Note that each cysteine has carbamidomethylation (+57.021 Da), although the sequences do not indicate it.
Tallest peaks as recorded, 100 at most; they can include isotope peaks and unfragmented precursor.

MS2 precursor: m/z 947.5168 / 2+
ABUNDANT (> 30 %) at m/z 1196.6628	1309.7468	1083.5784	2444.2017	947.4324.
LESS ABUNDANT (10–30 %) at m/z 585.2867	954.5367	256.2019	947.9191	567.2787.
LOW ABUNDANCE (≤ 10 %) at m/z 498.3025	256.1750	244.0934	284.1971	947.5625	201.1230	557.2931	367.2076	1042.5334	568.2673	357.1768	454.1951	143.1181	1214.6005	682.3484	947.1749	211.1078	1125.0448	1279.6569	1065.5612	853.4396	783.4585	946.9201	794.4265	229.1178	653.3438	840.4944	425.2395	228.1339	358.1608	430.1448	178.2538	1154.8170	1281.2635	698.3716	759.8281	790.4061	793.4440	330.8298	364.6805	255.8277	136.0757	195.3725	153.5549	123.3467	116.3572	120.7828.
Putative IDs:
1. EVENLILENTQLLETK(+8) - 0.99
PTMs: a heavy SILAC label on K16
Formula: C76[13C]6H140N18[15N]2O30
Bond coverage: 9 of 15
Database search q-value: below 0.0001
Observed mass: 1893.019 Da
Order not fixed by the main ion series: E1-V2, N4-L5, T10-L12, L13-E14, T15-K16
Fragment annotation: y(2) at 256.1750, y(4) at 498.3025, y(7) at 840.4944, y(8) at 954.5367, y(9) at 1083.5784, y(10) at 1196.6628, y(11) at 1309.7468, b(2) at 229.1178, b(3) at 358.1608, b(5) at 585.2867, b(6) at 698.3716, y(3)-18 at 367.2076, y(9)-18 at 1065.5612, b(2)-18 at 211.1078, b(4)-18 at 454.1951, b(5)-18 at 567.2787, b(5)-17 at 568.2673, b(7)-18 at 793.4440, b(7)-17 at 794.4265, a(2) at 201.1230, a(5) at 557.2931, int(NL) at 228.1339, int(EN) at 244.0934, int(ENL) at 357.1768

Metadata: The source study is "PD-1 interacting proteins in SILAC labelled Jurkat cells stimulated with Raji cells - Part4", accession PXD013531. The sample is from Homo sapiens. The study identifies proteins that interact with PD-1 in Jurkat T cells expressing Twin-Strep-tagged PD-1 after contact with SILAC heavy-labelled Raji B cells, expressing or lacking PD-L1, that present the superantigen SEE. Cells were analysed before stimulation and after 2 min of stimulation, in three independent replicates. Jurkat-PD-1-OST cells mixed with SILAC heavy (Lys8/Arg10) Raji cells plus SEE, lysed in n-dodecyl-β-maltoside, Strep-Tactin affinity purification, trypsin digestion; Orbitrap Fusion Lumos HCD data-dependent acquisition. Sample conditions: strain: Jurkat T cells with heavy-labelled Raji B cells; material: PD-1-OST affinity-purified complexes from cell lysate; extract: Strep-Tactin affinity purification. Protease used: trypsin. Instrument | Orbitrap Fusion Lumos. The software merged each recognised isotope cluster into one peak at charge 1.